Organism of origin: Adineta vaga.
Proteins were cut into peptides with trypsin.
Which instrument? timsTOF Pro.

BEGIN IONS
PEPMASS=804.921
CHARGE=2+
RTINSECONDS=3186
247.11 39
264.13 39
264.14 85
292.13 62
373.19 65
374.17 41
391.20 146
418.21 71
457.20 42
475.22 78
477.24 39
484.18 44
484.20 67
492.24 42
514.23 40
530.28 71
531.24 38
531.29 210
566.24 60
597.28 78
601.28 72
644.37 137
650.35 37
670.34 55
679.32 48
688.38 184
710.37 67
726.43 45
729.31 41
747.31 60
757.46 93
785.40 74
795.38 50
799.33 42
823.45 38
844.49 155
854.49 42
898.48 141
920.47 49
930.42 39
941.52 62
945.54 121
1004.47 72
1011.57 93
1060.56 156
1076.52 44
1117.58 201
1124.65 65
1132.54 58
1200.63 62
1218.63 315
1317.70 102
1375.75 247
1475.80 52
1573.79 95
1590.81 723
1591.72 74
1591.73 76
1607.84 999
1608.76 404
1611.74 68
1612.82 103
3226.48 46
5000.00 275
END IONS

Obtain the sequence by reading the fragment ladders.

Precursor m/z = 804.921, charge = 2+, neutral mass = 1607.827 Da.

The y series goes from the C-terminus, and its starting value is water plus a proton (19.018):
y? 418.21: +399.19 = an unread stretch
y? 531.29: +113.08 = L/I
y? 644.37: +113.08 = L/I
y? 757.46: +113.09 = L/I
y? 844.49: +87.03 = S
y? 945.54: +101.05 = T
y? 1060.56: +115.02 = D
y? 1117.58: +57.02 = G
y? 1218.63: +101.05 = T
y? 1317.70: +99.07 = V
Gap from the last y ion to MH+: 291.13 = a gap (could be Q + Y, in either order)

Starting from a proton (1.007), the b series reads from the N-terminus:
b2 292.13: +291.12 = a gap (could be Q + Y, in either order)
b3 391.20: +99.07 = V
b4 492.24: +101.04 = T

So far the sequence reads <gap 291.12>VTGDTSLLL<gap 399.19>, with masses in place of the unread parts. Each L may be isoleucine.

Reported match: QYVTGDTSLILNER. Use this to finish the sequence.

The gap of 291.12 is QY, calculated 291.122.
The gap of 399.19 is NER, calculated 399.187.
Whole peptide: calculated 1607.816 Da, measured 1607.827.

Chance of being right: 0.99
Peak annotations: 264.14 (a2), 292.13 (b2), 373.19 (b3-H2O), 374.17 (b3-NH3), 391.20 (b3), 418.21 (y3), 475.22 (b4-NH3), 492.24 (b4), 531.29 (y4), 644.37 (y5), 650.35 (y12-H2O(2+)), 757.46 (y6), 844.49 (y7), 945.54 (y8), 1060.56 (y9), 1117.58 (y10), 1200.63 (y11-H2O), 1218.63 (y11), 1317.70 (y12)